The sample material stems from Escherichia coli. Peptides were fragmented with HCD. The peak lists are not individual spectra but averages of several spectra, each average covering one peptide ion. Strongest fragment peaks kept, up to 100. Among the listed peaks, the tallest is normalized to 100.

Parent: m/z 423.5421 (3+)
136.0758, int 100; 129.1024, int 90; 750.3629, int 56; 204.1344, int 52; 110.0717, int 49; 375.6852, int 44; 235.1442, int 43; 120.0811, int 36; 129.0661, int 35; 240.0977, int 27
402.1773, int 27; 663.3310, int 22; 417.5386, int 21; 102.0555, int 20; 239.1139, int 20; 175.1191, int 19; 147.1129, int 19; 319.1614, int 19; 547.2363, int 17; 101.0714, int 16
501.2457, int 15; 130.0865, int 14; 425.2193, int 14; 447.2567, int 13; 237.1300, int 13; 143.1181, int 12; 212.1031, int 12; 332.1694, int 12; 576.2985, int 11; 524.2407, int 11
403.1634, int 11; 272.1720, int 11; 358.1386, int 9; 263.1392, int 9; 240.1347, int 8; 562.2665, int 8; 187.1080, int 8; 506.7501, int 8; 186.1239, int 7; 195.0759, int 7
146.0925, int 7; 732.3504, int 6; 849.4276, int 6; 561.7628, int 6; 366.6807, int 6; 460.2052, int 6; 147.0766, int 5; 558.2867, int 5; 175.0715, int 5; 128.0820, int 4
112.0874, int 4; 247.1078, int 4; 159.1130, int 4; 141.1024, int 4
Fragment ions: y1 at 147.1129 | y2 at 204.1344 | y3 at 319.1614 | y4 at 447.2567 | y5 at 576.2985 | y6 at 663.3310 | y6^2+ at 332.1694 | y7 at 750.3629 | y7^2+ at 375.6852 | y8 at 849.4276 | y8^2+ at 425.2193 | y9^2+ at 506.7501 | b10^2+ at 561.7628 | y1-H2O at 129.1024 | y1-NH3 at 130.0865 | y2-H2O at 186.1239 | y2-NH3 at 187.1080 | y5-H2O at 558.2867 | y7-H2O at 732.3504 | y7-H2O^2+ at 366.6807 | y10-NH3^2+ at 562.2665 | b2-H2O at 239.1139 | b2-NH3 at 240.0977 | b3-H2O at 402.1773 | b3-NH3 at 403.1634 | b4-H2O at 501.2457 | b9-H2O^2+ at 524.2407 | a1 at 101.0714 | prec-H2O^3+ at 417.5386 | internal SS-CO at 147.0766 | internal SS at 175.0715 | internal YV-CO at 235.1442 | internal YV at 263.1392 | internal SEKD at 460.2052 | imm. E at 102.0555 | imm. Y at 136.0758
Call: QQYVSSEKDGK (near certain)
Monoisotopic mass: 1267.6044 Da
Share of listed intensity explained: 75%
Bond coverage: 9 of 10
Protein match: DNA topoisomerase 1 (topA, P06612)
Residues: 837-847
Order not shown by the fragments: none